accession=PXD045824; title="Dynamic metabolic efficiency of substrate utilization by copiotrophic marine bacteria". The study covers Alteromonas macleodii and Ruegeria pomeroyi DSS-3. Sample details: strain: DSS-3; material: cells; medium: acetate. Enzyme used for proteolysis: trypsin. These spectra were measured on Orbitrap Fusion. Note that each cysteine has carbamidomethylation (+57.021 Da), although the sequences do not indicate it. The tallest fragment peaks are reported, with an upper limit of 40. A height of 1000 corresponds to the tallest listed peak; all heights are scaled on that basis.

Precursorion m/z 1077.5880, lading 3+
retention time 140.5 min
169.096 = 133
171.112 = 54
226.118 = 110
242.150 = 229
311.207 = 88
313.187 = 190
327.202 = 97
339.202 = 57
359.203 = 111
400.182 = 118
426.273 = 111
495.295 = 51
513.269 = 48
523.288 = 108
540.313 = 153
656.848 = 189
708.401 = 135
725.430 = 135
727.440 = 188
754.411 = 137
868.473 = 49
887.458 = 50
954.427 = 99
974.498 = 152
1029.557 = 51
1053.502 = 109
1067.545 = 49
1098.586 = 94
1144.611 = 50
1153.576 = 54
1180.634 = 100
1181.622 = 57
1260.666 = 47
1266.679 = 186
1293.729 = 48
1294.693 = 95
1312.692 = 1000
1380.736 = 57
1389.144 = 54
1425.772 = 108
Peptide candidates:
- AVAALNPAPDFLLIDGNLIPAGLSCPAEAVIK	90%
Elemental formula: C147H240N36O43S; Mass error: +0.0 ppm; Share of listed intensity explained: 69%; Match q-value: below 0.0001; Protein match: Ribonuclease HII (rnhB, Q5LMW0); Protein's organism: Ruegeria pomeroyi; Observed mass: 3229.742 Da
Peaks accounted for:
169.096 = 133 = PA internal
171.112 = 54 = b2
226.118 = 110 = PAG internal
242.150 = 229 = b3
311.207 = 88 = n/a
313.187 = 190 = b4
327.202 = 97 = n/a
339.202 = 57 = IPAG internal
359.203 = 111 = n/a
400.182 = 118 = IDGN internal
426.273 = 111 = b5
495.295 = 51 = n/a
513.269 = 48 = n/a
523.288 = 108 = b6-NH3
540.313 = 153 = b6
656.848 = 189 = y13 2+
708.401 = 135 = b8
725.430 = 135 = n/a
727.440 = 188 = y7
754.411 = 137 = n/a
868.473 = 49 = n/a
887.458 = 50 = y8
954.427 = 99 = n/a
974.498 = 152 = y9
1029.557 = 51 = n/a
1053.502 = 109 = n/a
1067.545 = 49 = b11
1098.586 = 94 = n/a
1144.611 = 50 = y11
1153.576 = 54 = n/a
1180.634 = 100 = b12
1181.622 = 57 = n/a
1260.666 = 47 = n/a
1266.679 = 186 = n/a
1293.729 = 48 = b13
1294.693 = 95 = y13-H2O
1312.692 = 1000 = y13
1380.736 = 57 = n/a
1389.144 = 54 = n/a
1425.772 = 108 = y14